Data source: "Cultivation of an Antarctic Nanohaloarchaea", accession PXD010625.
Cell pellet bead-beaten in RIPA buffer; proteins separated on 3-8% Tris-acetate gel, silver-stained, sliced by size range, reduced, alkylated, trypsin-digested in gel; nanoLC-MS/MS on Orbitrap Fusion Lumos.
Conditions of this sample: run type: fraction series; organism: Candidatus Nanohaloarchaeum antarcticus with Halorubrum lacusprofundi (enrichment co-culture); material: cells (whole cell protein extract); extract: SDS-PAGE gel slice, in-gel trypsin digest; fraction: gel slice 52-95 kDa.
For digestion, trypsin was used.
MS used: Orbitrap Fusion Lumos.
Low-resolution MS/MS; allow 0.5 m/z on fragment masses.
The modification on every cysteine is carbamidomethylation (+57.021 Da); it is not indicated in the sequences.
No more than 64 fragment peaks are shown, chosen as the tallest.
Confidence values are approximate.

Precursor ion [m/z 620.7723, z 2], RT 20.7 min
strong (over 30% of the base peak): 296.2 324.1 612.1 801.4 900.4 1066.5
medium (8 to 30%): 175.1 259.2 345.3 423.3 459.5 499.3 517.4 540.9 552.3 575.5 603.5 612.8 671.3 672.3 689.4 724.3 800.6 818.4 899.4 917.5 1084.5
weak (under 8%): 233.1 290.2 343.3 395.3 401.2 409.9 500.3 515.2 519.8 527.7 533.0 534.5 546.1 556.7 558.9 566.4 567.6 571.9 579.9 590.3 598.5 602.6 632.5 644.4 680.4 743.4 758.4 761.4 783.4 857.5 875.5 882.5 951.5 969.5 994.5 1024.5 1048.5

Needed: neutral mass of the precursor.
1239.530 Da, where the mass equals 2 times (m/z − 1.00728).

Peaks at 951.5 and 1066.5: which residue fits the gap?
Taking the difference yields 115.0, in agreement with aspartate (D), residue mass 115.0.

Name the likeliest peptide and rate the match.
CYVEGDARDR (confidence 0.99)

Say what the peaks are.
175.1 is y(1), 290.2 is y(2), 296.2 is a(2), 324.1 is b(2), 345.3 is y(6)²⁺, 395.3 is a(3), 409.9 is y(7)²⁺, 423.3 is b(3), 459.5 is y(8)²⁺, 499.3 is y(4)-H2O, 517.4 is y(4), 540.9 is y(9)²⁺, 552.3 is b(4), 612.1 is prec-H2O²⁺, 632.5 is y(5), 671.3 is y(6)-H2O, 672.3 is y(6)-NH3, 689.4 is y(6), 724.3 is b(6), 801.4 is y(7)-NH3, 818.4 is y(7), 899.4 is y(8)-H2O, 900.4 is y(8)-NH3, 917.5 is y(8), 951.5 is b(8), 1048.5 is b(9)-H2O, 1066.5 is b(9)

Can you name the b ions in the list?
b2, b3, b4, b6, b8 and b9.

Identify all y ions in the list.
y1, y2, y4, y5, y6, y7, y8 and y9.

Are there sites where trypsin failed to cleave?
1 missed, following R8.